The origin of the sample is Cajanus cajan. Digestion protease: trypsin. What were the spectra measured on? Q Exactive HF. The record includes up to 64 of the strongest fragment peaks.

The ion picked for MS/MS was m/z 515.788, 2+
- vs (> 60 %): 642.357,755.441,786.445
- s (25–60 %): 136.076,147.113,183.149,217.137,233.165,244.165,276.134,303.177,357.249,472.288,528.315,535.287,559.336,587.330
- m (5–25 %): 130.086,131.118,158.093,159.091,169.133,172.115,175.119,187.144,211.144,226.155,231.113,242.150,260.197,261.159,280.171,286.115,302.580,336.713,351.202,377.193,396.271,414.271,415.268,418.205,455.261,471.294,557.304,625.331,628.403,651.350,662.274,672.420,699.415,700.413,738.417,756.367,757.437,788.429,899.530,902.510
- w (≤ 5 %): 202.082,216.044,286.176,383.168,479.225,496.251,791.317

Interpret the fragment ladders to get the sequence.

The precursor has m/z 515.788 and charge 2+, which gives a neutral mass of 1029.561 Da.

For the y series, read from the C-terminus and start from water plus a proton (19.018):
y1 147.113: +128.095 = K
y2 260.197: +113.084 = L/I
y3 357.249: +97.052 = P
y4 471.294: +114.045 = N
y5 528.315: +57.021 = G
y6 642.357: +114.042 = N
y7 755.441: +113.084 = L/I
y8 902.510: +147.069 = F
What remains between the final y ion and the whole peptide (MH+)? 128.06 = a gap that may be Q, or A + G (this step gives no order)

These singly charged ions give only part of the sequence: <gap 128.06>FLNGNPLK. Any L could be I.

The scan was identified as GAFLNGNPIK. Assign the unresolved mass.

128.06: GA, 128.059 by calculation
Its calculated mass is 1029.561 Da, and the precursor gives 1029.561.

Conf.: near certain
Assigned peaks:
130.086	y1-NH3
147.113	y1
260.197	y2
276.134	b3
286.115	internal NGN
357.249	y3
383.168	internal NGNP
471.294	y4
528.315	y5
625.331	y6-NH3
642.357	y6
738.417	y7-NH3
755.441	y7
902.510	y8